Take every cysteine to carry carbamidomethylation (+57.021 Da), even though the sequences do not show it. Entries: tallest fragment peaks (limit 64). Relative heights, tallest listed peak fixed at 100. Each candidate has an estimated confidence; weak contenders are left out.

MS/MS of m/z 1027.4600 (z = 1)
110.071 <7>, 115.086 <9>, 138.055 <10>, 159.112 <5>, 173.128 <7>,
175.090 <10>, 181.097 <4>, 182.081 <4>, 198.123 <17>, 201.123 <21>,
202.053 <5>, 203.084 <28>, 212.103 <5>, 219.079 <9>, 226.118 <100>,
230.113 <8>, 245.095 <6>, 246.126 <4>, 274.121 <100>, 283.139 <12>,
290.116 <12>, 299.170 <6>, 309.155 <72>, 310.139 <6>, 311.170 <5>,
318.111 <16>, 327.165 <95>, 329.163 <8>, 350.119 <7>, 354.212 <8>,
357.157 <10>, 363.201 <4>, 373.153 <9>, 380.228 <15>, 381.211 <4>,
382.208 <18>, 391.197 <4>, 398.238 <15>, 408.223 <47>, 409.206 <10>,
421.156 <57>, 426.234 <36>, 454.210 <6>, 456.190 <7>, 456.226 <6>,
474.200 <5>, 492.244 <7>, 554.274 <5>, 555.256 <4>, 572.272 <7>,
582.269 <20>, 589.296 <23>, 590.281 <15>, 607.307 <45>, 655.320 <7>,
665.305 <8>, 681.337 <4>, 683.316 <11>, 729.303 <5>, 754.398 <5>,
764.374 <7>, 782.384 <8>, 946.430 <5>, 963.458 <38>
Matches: {"MAAM(ox)PQTVY": "80%", "M(ox)AAMPQTVY": "20%"}
The peaks do not settle the modification site.
Protein: Stromal membrane-associated protein 2 (SMAP2, Q8WU79)
Ions assigned, assuming the first:
  182.08 y1
  607.31 y5
  203.08 b2
  274.12 b3
  421.16 b4
  492.24 y4-18
  589.30 y5-18
  590.28 y5-17
  357.16 b4-64
  454.21 b5-64
  582.27 b6-64
  683.32 b7-64
  729.30 b7-18
  782.38 b8-64
  175.09 a2
  246.13 a3
  963.46 precursor-64
  290.12 int AAM(ox)
  309.16 int PQT-18
  327.17 int PQT
  373.15 int M(ox)PQ
  426.23 int PQTV
  474.20 int M(ox)PQT

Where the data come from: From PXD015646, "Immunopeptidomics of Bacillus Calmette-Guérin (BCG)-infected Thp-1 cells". Experimental condition: organism: Homo sapiens infected with Mycobacterium bovis BCG; strain: THP-1; material: macrophage-like cells (PMA-differentiated); treatment: infection with BCG-GFP; extract: HLA class I-bound peptides (W6/32 immunoprecipitation); fraction: pooled odd HPLC fractions. The peptides were measured without protease digestion. Instrument: Orbitrap Fusion Lumos.